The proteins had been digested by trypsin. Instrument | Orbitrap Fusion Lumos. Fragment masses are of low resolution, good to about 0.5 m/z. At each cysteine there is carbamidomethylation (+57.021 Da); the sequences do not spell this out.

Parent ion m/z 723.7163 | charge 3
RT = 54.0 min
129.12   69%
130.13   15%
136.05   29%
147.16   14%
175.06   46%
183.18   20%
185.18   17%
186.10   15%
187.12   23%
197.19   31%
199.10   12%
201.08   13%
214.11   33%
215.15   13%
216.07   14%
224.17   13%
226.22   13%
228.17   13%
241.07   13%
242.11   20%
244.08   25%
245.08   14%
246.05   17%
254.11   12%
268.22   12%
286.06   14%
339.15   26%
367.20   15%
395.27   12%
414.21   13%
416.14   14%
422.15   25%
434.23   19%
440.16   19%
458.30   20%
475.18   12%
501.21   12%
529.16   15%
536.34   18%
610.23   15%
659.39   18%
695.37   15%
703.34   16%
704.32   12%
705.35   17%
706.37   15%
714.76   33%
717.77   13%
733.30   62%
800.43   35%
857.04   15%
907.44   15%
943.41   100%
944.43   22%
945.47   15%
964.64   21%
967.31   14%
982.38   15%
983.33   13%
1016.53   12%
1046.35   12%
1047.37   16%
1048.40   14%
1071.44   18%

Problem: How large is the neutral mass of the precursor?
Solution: 2168.127 Da, which is the difference m/z − 1.00728 multiplied by 3.

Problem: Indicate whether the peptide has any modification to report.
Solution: No.

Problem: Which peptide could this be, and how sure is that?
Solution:
- QLNTLGQDDIKPIPSDMKR (prob. 0.99)

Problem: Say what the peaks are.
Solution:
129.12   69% unknown
130.13   15% unknown
136.05   29% unknown
147.16   14% unknown
175.06   46% y1
183.18   20% unknown
185.18   17% unknown
186.10   15% unknown
187.12   23% unknown
197.19   31% unknown
199.10   12% unknown
201.08   13% unknown
214.11   33% a2
215.15   13% unknown
216.07   14% unknown
224.17   13% unknown
226.22   13% unknown
228.17   13% unknown
241.07   13% unknown
242.11   20% b2
244.08   25% unknown
245.08   14% unknown
246.05   17% unknown
254.11   12% unknown
268.22   12% unknown
286.06   14% unknown
339.15   26% b3-17
367.20   15% y6(2+)
395.27   12% unknown
414.21   13% unknown
416.14   14% unknown
422.15   25% unknown
434.23   19% y3
440.16   19% b4-17
458.30   20% unknown
475.18   12% unknown
501.21   12% unknown
529.16   15% unknown
536.34   18% y9(2+)
610.23   15% b6-17
659.39   18% unknown
695.37   15% unknown
703.34   16% unknown
704.32   12% unknown
705.35   17% unknown
706.37   15% unknown
714.76   33% unknown
717.77   13% p-18(3+)
733.30   62% y6
800.43   35% y14(2+)
857.04   15% y15(2+)
907.44   15% y16(2+)
943.41   100% y8
944.43   22% y8 M+1
945.47   15% unknown
964.64   21% y17(2+)
967.31   14% unknown
982.38   15% unknown
983.33   13% unknown
1016.53   12% unknown
1046.35   12% unknown
1047.37   16% unknown
1048.40   14% unknown
1071.44   18% unknown